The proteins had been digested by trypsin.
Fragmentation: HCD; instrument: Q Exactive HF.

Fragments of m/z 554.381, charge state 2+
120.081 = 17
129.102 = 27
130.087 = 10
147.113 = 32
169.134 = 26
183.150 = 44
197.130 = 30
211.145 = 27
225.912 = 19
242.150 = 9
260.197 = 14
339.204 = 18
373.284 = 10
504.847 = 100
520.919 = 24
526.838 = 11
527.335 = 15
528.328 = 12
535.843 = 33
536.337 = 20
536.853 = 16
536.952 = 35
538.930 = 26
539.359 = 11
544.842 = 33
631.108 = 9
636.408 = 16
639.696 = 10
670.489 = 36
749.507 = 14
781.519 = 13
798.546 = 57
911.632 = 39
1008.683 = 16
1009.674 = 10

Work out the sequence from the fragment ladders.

The precursor is at m/z 554.381, its charge is 2+, and its neutral mass is 1106.747 Da.

y ladder as read from the C-terminus, with water plus a proton (19.018) as the base:
y1 147.113: +128.095 = K
y2 260.197: +113.084 = L/I
y3 373.284: +113.087 = L/I
y(n) 670.489: +297.205 = a gap of unknown composition
y(n) 798.546: +128.057 = Q
y(n) 911.632: +113.086 = L/I
y(n) 1008.683: +97.051 = P
From the last y ion up to MH+: 99.07 = V

What the steps support is VPLQ[297.205]LLK; they leave the rest open. Any L could be I.

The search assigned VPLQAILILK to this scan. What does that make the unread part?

AIL accounts for the 297.205 gap (calc. 297.205).
The whole peptide comes to 1106.743 Da, against 1106.747 measured.

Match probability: 0.99
Fragment annotation: {"y1-H2O": 129.102, "y1-NH3": 130.087, "y1": 147.113, "a2": 169.134, "int. PL-CO": 183.150, "b2": 197.130, "int. PL": 211.145, "int. LQ": 242.150, "y2": 260.197, "int. PLQ": 339.204, "y3": 373.284, "y9^2+": 504.847, "int. PLQAIL": 636.408, "y6": 670.489, "y7-NH3": 781.519, "y7": 798.546, "y8": 911.632, "y9": 1008.683}